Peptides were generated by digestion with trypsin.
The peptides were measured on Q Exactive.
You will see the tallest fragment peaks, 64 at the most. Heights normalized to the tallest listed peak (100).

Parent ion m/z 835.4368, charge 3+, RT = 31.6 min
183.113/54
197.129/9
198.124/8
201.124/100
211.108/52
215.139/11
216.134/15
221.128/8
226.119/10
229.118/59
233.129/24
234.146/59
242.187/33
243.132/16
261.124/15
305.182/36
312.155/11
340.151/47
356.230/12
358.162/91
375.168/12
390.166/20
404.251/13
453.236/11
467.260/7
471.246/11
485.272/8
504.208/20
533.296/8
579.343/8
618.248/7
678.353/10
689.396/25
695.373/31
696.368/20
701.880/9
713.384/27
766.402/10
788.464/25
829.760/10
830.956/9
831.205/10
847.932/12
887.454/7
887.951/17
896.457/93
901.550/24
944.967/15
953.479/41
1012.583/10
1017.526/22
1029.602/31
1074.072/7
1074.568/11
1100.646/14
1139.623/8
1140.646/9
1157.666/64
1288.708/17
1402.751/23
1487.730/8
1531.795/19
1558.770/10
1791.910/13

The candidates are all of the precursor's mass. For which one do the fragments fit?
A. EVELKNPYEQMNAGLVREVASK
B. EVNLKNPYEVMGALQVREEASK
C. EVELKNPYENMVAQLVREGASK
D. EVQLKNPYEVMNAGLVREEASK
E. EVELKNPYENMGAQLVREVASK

Choose E, EVELKNPYENMGAQLVREVASK. Matched b and y ions stand at 22 for A, 4 for B, 19 for C, 4 for D and 26 for E.

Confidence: 99%
Matched peaks:
* 201.124 = a2
* 896.457 = y16 2+
* 358.162 = b3
* 1157.666 = y11
* 234.146 = y2
* 229.118 = b2
* 211.108 = b2-H2O
* 340.151 = b3-H2O
* 953.479 = y17 2+
* 305.182 = y3
* 242.187 = internal LK
* 695.373 = b6-H2O
* 1029.602 = y9
* 713.384 = b6
* 689.396 = y6
* 788.464 = y7
* 901.550 = y8
* 233.129 = internal PY-CO
* 1402.751 = y13
* 1017.526 = y18 2+
* 504.208 = internal NPYE
* 390.166 = internal PYE
* 1531.795 = y14
* 887.951 = y16-NH3 2+
* 1288.708 = y12
* 944.967 = y17-NH3 2+
* 216.134 = y2-H2O
* 261.124 = internal PY
* 1100.646 = y10
* 1791.910 = y16
* 404.251 = y4
* 375.168 = internal NPY
* 356.230 = internal LKN
* 847.932 = y15 2+
* 471.246 = b4
* 453.236 = b4-H2O
* 1074.568 = y19 2+ M+1
* 1012.583 = y9-NH3
* 766.402 = y14 2+
* 829.760 = prec-NH3 3+
* 1140.646 = y11-NH3
* 701.880 = y13 2+
* 485.272 = internal ELKN
* 533.296 = y5
* 579.343 = y11 2+
* 1074.072 = y19 2+
* 887.454 = y16-H2O 2+